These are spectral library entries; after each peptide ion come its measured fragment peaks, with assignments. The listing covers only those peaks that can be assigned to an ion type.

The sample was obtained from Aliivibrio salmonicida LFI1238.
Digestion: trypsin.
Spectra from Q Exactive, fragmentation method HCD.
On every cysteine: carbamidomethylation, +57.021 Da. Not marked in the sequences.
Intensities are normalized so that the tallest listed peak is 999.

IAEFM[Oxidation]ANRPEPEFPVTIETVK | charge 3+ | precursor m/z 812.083
169.1335 243 internal PV-CO
173.0921 101 internal AE-CO
185.1284 999 b2+
187.1439 168 internal TI-CO
197.1284 218 internal PV
199.1077 168 internal PE-CO
201.0869 206 internal AE
201.1234 96 internal VT
215.1391 185 internal TI
227.1025 480 internal PE
246.1812 199 y2+
280.1655 245 internal PVT-H2O
298.1759 223 internal PVT
314.1707 402 b3+
347.2289 260 y3+
348.1555 109 internal AEF
374.1703 188 internal PEF
443.7657 297 y8++
458.2614 98 y4-H2O+
476.2711 238 y4+
495.1905 94 internal AEFM[Oxidation]
540.3033 110 internal PVTIE
589.3548 148 y5+
690.4026 460 y6+
789.4728 141 y7+
821.4464 93 y14++
878.4703 114 y15++
886.5245 885 y8+
913.9864 296 y16++
955.5044 161 y17-CH4SO++
987.5032 232 y17++
1029.0387 211 y18-CH4SO++
1033.5930 216 y9+
1061.0382 257 y18++
1093.5616 185 y19-CH4SO++
1125.5583 245 y19++
1129.0779 155 y20-CH4SO++
1161.0748 161 y20++
1175.5493 124 b10+
1259.6901 242 y11+
1401.6482 85 b12+
1485.7803 96 y13+
Chance of being right: 99%

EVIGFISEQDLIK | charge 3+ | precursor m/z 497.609
120.0811 999 imm. F
129.1024 301 y1-H2O+
130.0864 195 y1-NH3+
143.1180 398 internal IG-CO
147.1129 364 y1+
171.1128 171 internal IG
177.1024 211 internal GF-CO
189.0870 147 internal SE-CO
199.0715 46 internal SE-H2O
201.1235 370 a2+
205.0973 183 internal GF
211.1079 75 b2-H2O+
217.0822 107 internal SE
229.1184 185 b2+
233.1650 177 internal FI-CO
244.0928 123 internal QD
260.1970 123 y2+
261.1598 56 internal FI
318.1810 115 internal IGF
324.1918 171 b3-H2O+
342.2021 57 b3+
357.1772 119 internal QDL
373.2810 93 y3+
381.2132 184 b4-H2O+
399.2237 81 b4+
460.1681 97 internal SEQD
488.3083 101 y4+
518.2992 53 a5+
546.2932 82 b5+
599.3397 82 y5-NH3+
616.3681 139 y5+
745.4091 112 y6+
832.4410 350 y7+
Chance of being right: 99%